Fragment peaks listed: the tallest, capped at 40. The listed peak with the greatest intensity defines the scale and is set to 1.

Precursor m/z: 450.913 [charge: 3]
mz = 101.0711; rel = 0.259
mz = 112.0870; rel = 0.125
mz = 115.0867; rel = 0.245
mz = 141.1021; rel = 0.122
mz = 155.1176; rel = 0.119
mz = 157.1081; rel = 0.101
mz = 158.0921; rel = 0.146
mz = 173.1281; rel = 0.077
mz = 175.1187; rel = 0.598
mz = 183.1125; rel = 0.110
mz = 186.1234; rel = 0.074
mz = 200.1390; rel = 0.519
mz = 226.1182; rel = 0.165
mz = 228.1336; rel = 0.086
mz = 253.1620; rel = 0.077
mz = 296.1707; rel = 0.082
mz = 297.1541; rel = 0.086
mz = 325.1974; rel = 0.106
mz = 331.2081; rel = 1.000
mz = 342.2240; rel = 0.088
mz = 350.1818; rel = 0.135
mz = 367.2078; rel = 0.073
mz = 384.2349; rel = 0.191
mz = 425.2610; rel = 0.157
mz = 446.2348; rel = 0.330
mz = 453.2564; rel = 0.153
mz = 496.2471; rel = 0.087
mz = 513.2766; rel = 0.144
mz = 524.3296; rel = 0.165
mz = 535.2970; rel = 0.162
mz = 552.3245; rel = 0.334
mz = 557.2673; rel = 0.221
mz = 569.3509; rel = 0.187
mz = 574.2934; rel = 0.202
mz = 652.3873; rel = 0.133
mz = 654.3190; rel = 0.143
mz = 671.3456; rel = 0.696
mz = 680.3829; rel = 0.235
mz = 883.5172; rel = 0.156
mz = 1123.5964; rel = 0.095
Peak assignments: y1 +R = 175.1187, y3 +GV = 331.2081, y4 +D = 446.2348, y5 +Q = 574.2934, y6 +P = 671.3456, y10 = 1123.5964, b2 +NI = 228.1336, b3 +R = 384.2349, b5 +PA = 552.3245, b6 +Q = 680.3829, y1-18 = 157.1081, y1-17 = 158.0921, y5-17 = 557.2673, y6-17 = 654.3190, b3-17 = 367.2078, b5-17 = 535.2970, a2 = 200.1390, a5 = 524.3296, a6 = 652.3873, int. QP = 226.1182, int. PAQ = 297.1541, int. RPA = 325.1974, int. RPAQ = 453.2564, imm(Q) = 101.0711, imm(R-17) = 112.0870
Peptide: NIRPAQPQDGVR - 99%
Monoisotopic mass: 1349.7164 Da; Explained intensity: 77%; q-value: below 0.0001; Precursor neutral mass: 1349.717 Da; Residues the ladder does not order: N1-I2, P4-A5, G10-V11

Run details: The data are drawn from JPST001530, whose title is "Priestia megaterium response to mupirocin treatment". The biological material was derived from Priestia megaterium NBRC 15308 = ATCC 14581. The sample: strain: NBRC 15308 (ATCC 14581). Protein cleavage by trypsin. Acquisition was done on Q Exactive.